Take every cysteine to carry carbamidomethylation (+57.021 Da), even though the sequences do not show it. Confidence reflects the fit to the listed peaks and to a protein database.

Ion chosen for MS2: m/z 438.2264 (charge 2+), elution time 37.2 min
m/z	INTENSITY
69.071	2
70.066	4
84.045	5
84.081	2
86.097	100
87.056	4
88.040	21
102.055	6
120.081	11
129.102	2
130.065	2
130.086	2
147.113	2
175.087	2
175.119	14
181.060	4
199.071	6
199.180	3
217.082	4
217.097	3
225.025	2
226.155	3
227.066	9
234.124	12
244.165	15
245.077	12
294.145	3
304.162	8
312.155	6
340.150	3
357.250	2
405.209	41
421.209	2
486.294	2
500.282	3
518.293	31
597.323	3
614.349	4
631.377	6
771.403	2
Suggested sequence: EDILTER
Chance of being right: 99%
Mods: none
Elemental formula: C36H62N10O15
Error: -1.6 ppm
Backbone bonds with an ion: 5 of 6
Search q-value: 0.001
Protein: FERM domain-containing protein (PLOB_00032309, A0ABN8NYM4)
Protein positions: 108-114
Protein's organism: Porites lobata
Neutral mass: 874.438 Da
Ion assignments:
86.097	immonium L/I
405.209	y3
518.293	y4
88.040	immonium D
175.119	y1
245.077	b2
227.066	b2-H2O
304.162	y2
102.055	a1
631.377	y5
84.045	immonium E-H2O
614.349	y5-NH3
217.082	a2
500.282	y4-H2O
340.150	b3-H2O

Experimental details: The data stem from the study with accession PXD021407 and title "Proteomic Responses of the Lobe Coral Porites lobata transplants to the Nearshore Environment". Species: Porites lobata. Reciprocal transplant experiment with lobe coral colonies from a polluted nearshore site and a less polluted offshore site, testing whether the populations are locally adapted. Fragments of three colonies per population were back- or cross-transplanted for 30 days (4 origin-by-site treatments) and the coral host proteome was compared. Conditions of this sample: material: coral fragment; extract: host S9 post-mitochondrial protein fraction, tryptic digest. Digestion of the proteins employed trypsin. Recorded with HCD fragmentation (instrument: Q Exactive).